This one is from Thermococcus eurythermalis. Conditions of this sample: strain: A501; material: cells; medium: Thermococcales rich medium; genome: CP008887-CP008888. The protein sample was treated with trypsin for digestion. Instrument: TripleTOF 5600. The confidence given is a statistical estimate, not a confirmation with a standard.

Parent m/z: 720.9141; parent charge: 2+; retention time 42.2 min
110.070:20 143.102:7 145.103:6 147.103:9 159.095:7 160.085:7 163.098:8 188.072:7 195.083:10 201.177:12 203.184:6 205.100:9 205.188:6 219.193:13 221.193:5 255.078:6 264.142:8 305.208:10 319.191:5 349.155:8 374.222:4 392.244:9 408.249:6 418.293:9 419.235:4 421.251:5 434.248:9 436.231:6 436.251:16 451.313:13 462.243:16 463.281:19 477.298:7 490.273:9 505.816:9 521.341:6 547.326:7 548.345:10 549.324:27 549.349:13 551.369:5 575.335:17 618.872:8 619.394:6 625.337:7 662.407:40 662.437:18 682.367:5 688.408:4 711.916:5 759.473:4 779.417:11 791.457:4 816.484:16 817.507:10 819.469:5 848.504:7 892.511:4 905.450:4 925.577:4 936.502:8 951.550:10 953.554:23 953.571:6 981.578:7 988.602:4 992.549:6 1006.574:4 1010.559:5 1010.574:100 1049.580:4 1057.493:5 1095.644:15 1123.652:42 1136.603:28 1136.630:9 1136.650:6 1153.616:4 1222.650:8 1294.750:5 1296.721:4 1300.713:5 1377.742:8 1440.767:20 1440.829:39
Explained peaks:
490.273 → y(4)
936.502 → y(8)
1049.580 → y(9)
392.244 → b(1)
951.550 → b(6)
1153.616 → b(8)
711.916 → prec-H2O(2+)
Putative peptide: [+304.2054]-SIAFLDMALR
Est. probability: 0.85
Alternatives: anything else (prob. 0.15)
Elemental formula: C58[13C]7H109N16[15N]O17S
Calculated monoisotopic mass: 1439.8113 Da
Share of listed intensity explained: 5%
Bonds covered: 4 of 9
Neutral mass: 1439.814 Da
Residues whose order the peaks leave open: A3-D6, M7-A8, L9-R10